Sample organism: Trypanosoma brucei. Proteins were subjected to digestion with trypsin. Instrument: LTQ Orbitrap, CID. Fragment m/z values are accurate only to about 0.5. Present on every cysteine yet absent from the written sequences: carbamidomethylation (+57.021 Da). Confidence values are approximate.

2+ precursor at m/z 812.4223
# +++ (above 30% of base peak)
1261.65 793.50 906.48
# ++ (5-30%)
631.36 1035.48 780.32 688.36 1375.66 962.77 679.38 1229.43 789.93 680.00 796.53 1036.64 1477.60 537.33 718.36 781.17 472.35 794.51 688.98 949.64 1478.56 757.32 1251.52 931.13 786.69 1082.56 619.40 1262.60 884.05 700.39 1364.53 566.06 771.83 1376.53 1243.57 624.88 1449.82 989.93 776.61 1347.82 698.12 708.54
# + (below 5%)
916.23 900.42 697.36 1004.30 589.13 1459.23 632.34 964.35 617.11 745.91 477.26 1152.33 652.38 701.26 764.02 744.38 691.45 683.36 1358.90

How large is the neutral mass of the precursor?
It comes to 1622.830 Da, via (m/z − 1.00728) × 2.

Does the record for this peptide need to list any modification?
Modified: yes (oxidation on M10).

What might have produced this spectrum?
TFNPEEISSM(ox)VLLK (confident, 99%)

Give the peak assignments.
{"1261.65": "y11", "793.50": "y7", "906.48": "y8", "631.36": "y11++", "1035.48": "y9", "688.36": "y6-H2O or y12++", "1375.66": "y12", "679.38": "y12-H2O++", "1036.64": "y9 isotope", "1477.60": "b13", "718.36": "b6", "472.35": "y4", "794.51": "y7 isotope", "1478.56": "b13 isotope", "1251.52": "b11", "619.40": "y5", "1262.60": "y11 isotope", "700.39": "b6-H2O", "1364.53": "b12", "1376.53": "y12 isotope", "1243.57": "y11-H2O", "900.42": "b8-H2O", "589.13": "b5", "1152.33": "b10"}

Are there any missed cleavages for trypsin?
Missed sites: 0.

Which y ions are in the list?
y4, y5, y7, y8, y9, y11 and y12.

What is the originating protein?
Heat shock 70 kDa protein 4 (P11145), residues 114 to 127.

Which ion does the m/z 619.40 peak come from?
What appears at m/z 619.40 is y5, namely the last 5 residues (MVLLK), charge 1+.